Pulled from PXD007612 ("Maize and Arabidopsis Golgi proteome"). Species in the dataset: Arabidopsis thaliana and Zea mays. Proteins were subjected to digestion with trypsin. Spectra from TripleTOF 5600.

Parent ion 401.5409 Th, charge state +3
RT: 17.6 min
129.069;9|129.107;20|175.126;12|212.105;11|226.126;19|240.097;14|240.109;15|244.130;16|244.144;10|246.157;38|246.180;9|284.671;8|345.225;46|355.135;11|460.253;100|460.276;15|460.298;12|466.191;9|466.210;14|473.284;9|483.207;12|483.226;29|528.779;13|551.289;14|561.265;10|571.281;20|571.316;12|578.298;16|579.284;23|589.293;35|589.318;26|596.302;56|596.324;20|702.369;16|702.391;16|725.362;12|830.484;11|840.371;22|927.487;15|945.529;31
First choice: EQDKIEDVAR
How sure: firm
Modified residues: none
Molecular formula: C49H83N15O20
Calculated monoisotopic mass: 1201.5939 Da
Mass error: +5.8 ppm
Explained intensity: 60%
Backbone bonds with an ion: 7 of 9
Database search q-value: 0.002
Residues whose order the peaks leave open: E1-Q2, A9-R10
Fragment matches: {"b2-H2O+": 240.097, "internal-DK": 244.130, "y2+": 246.157, "y3+": 345.225, "b3-H2O+": 355.135, "y4+": 460.253, "b4-H2O+": 483.226, "y9-NH3++": 528.779, "y5-H2O+": 571.281, "y5+": 589.293, "b5-H2O+": 596.302, "y6+": 702.369, "b6-H2O+": 725.362, "y7+": 830.484, "b7-H2O+": 840.371, "y8-H2O+": 927.487, "y8+": 945.529}